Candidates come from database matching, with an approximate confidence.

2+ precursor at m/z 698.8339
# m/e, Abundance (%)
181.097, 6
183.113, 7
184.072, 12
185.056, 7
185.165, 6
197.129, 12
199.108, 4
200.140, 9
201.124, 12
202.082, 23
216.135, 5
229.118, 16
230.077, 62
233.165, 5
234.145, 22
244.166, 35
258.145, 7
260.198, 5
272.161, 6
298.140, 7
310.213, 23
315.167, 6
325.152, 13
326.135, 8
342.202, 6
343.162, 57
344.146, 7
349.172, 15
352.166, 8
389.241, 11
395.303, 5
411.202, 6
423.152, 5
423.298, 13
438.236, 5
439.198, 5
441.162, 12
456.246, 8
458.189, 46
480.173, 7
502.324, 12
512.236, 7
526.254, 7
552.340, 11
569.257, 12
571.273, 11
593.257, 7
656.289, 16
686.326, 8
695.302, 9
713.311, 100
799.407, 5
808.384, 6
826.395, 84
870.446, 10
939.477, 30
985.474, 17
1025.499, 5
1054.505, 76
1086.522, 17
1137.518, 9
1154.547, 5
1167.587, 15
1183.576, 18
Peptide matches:
#1 NDIDIIGSGYDSK	99%
PTMs: none
Matched intensity: 67%
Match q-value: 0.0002
From protein: Nucleoporin NUP133 (NUP133, P36161)
Location: 451-463
Organism: Saccharomyces cerevisiae
Order not shown by the fragments: N1-D2, S12-K13
Marked peaks:
y(2)+: 234.145
y(3)+: 349.172
y(4)+: 512.236
y(5)+: 569.257
y(6)+: 656.289
y(7)+: 713.311
y(8)+: 826.395
y(9)+: 939.477
y(10)+: 1054.505
y(11)+: 1167.587
b(2)+: 230.077
b(3)+: 343.162
b(4)+: 458.189
b(5)+: 571.273
y(2)-H2O+: 216.135
y(7)-H2O+: 695.302
y(8)-H2O+: 808.384
b(3)-H2O+: 325.152
b(3)-NH3+: 326.135
b(4)-NH3+: 441.162
a(2)+: 202.082
a(3)+: 315.167
internal DI-CO: 201.124
internal DI: 229.118
internal IGS: 258.145
internal IDI: 342.202
internal DID: 344.146
internal SGYD: 423.152

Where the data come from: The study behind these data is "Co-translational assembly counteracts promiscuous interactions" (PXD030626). Sample from Saccharomyces cerevisiae. The study asks whether structural motifs in yeast nucleoporins drive co-translational assembly of nuclear pore subcomplexes. Quantitative mass spectrometry of StrepII-tagged Nsp1 pull-downs compared complex composition between Nup57 wild-type and Nup57 mutant strains (alpha-beta domain deletion and CCS1 chimeras with Nup82). The sample: material: affinity pull-down eluate. Proteolysis: trypsin. Measurements were performed with Orbitrap Fusion Lumos as the instrument. Processing: isotope clusters collapsed and converted to charge 1; other peaks left as measured.